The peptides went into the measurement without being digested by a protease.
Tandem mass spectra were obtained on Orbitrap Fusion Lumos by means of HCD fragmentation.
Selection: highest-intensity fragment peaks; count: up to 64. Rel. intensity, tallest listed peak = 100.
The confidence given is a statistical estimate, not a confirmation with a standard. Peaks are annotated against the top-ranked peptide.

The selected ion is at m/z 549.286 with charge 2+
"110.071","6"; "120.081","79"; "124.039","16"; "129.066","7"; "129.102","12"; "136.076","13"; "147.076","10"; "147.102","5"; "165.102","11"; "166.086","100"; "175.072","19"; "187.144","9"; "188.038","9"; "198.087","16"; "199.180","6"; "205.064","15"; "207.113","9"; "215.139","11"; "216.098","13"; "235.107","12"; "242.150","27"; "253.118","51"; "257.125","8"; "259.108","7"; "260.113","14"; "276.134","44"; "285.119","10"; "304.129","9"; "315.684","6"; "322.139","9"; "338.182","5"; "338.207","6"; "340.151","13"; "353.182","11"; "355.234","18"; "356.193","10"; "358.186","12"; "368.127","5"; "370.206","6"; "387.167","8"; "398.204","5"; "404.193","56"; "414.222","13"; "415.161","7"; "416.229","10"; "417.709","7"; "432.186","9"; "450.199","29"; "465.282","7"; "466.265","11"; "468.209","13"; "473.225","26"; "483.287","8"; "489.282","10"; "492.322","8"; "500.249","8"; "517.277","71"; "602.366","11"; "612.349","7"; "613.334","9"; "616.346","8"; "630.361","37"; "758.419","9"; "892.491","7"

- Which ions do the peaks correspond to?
  166.086 y(1) +F
253.118 y(2) +S
340.151 y(3) +S
468.209 y(4) +Q
276.134 b(2) +FQ
404.193 b(3) +Q
517.277 b(4) +L
630.361 b(5) +I
758.419 b(6) +Q
235.107 y(2)-H2O
322.139 y(3)-H2O
450.199 y(4)-H2O
259.108 b(2)-NH3
387.167 b(3)-NH3
500.249 b(4)-NH3
612.349 b(5)-H2O
613.334 b(5)-NH3
489.282 a(4)
602.366 a(5)
147.076 int. SS-CO
175.072 int. SS
198.087 int. QS-H2O
216.098 int. QS
242.150 int. QL
257.125 int. QQ
355.234 int. QLI
370.206 int. QQL
120.081 Imm-F

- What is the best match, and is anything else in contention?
  FQQLIQSSF
Posterior probability: 0.99
Competing matches: none
Probable second peptide in the scan: GM(+15.99)YIFLHTV [z=2] - b(2) 205.064, y(3) 356.193, b(3) 368.127, y(5) 616.346, y(7) 892.491